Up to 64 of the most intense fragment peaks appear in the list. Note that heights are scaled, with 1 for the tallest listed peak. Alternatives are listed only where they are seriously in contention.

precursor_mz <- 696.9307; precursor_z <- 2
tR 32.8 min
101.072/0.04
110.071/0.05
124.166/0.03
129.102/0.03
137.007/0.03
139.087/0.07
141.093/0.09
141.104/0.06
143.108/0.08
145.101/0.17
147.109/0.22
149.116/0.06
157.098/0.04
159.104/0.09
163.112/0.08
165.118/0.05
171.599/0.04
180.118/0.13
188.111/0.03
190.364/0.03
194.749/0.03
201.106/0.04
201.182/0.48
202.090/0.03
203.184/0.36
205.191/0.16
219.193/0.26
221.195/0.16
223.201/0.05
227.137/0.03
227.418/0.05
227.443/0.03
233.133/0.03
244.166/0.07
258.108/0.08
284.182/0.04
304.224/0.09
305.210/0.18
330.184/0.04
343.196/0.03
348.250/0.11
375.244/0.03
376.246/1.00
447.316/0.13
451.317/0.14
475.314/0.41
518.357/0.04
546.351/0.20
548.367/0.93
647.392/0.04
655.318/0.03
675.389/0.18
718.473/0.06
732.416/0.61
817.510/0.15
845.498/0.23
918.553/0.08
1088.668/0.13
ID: (itraq8)-AVAEGIPK(itraq8)
Confidence in the match: firm
Close rivals: none
Mods: an iTRAQ 8-plex tag on the N-terminus and an iTRAQ 8-plex tag on K8; Theoretical neutral mass: 1391.8598 Da; Explained intensity: 54%; Cleavages seen: 7 of 7; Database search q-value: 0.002; From protein: Methylmalonyl-CoA mutase, mitochondrial (MMUT, A0A452FS81); Taxon: Capra hircus
Labelled peaks: 451.32 y1, 548.37 y2, 718.47 y4, 918.55 y6, 376.25 b1, 475.31 b2, 546.35 b3, 675.39 b4, 732.42 b5, 845.50 b6, 348.25 a1, 447.32 a2, 518.36 a3, 258.11 int. AEG, 305.21 cleaved tag

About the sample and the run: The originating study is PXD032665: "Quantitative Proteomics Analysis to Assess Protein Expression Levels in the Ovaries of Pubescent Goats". Sample source (organism): Capra hircus. Conditions of this sample: strain: Anhui white goat; material: ovary; itraq mix: prepubertal and pubertal ovaries. Enzyme: trypsin. Data acquired on Q Exactive HF.